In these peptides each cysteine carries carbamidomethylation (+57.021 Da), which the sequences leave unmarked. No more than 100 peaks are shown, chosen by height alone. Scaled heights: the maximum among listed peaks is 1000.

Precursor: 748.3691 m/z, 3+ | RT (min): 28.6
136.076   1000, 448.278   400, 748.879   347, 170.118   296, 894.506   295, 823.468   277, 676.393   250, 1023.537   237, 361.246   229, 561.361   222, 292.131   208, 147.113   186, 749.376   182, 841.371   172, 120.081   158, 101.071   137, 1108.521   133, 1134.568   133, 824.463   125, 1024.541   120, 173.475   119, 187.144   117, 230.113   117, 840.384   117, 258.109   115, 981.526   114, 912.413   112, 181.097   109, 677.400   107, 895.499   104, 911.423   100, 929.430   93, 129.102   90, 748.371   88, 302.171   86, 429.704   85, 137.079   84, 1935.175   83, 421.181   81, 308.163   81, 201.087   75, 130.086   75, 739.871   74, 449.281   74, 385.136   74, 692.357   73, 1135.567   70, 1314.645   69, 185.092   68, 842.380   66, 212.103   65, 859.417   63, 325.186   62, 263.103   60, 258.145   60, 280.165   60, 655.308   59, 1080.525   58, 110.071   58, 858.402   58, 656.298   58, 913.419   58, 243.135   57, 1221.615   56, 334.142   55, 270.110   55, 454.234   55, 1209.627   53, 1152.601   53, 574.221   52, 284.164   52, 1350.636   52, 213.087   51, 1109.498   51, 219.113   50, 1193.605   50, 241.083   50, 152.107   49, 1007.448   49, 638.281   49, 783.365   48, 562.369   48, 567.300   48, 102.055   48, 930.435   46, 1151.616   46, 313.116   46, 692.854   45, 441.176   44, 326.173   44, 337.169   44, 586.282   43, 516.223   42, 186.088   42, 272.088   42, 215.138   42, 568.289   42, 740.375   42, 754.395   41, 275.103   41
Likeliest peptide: QTIENSQGAYQEAFDISK[hydroxyisobutyryl]K (probable, 90%)
PTMs: hydroxyisobutyrylation on K18 | Precursor mass error: +4.5 ppm | Explained intensity: 66% | Backbone bonds with an ion: 13 of 18 | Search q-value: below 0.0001 | Protein: 14-3-3 protein theta (Ywhaq, P68254) | Species: Mus musculus | Precursor neutral mass: 2242.085 Da | Residues whose order the peaks leave open: Q1-T2, I3-N5, S6-G8
Fragment assignments: 147.113 y1, 361.246 y2, 448.278 y3, 561.361 y4, 676.393 y5, 823.468 y6, 894.506 y7, 1023.537 y8, 1151.616 y9, 1314.645 y10, 230.113 b2, 586.282 b5, 858.402 b8, 929.430 b9, 129.102 y1-H2O, 130.086 y1-NH3, 1134.568 y9-NH3, 567.300 y9-H2O++, 212.103 b2-H2O, 213.087 b2-NH3, 325.186 b3-H2O, 326.173 b3-NH3, 454.234 b4-H2O, 655.308 b6-H2O, 656.298 b6-NH3, 783.365 b7-H2O, 840.384 b8-H2O, 841.371 b8-NH3, 911.423 b9-H2O, 912.413 b9-NH3, 101.071 a1, 748.371 precursor+++, 186.088 int(QG), 187.144 int(TI-CO), 201.087 int(EA), 215.138 int(TI), 219.113 int(AF), 243.135 int(IE), 258.109 int(QE), 263.103 int(FD), 284.164 int(SK[hydroxyisobutyryl]-H2O), 292.131 int(YQ), 302.171 int(SK[hydroxyisobutyryl]), 334.142 int(AFD), 102.055 imm(E), 120.081 imm(F), 136.076 imm(Y), 137.079 imm(Y) isotope, 449.281 y3 isotope, 562.369 y4 isotope, 677.400 y5 isotope, 842.380 b8-NH3 isotope, 913.419 b9-NH3 isotope, 930.435 b9 isotope, 1024.541 y8 isotope, 1135.567 y9-NH3 isotope

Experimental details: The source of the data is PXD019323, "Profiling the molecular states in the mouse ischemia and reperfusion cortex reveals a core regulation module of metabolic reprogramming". Source species: Mus musculus. Proteins were cut into peptides with trypsin. Instrument: Q Exactive Plus (fragmentation by HCD).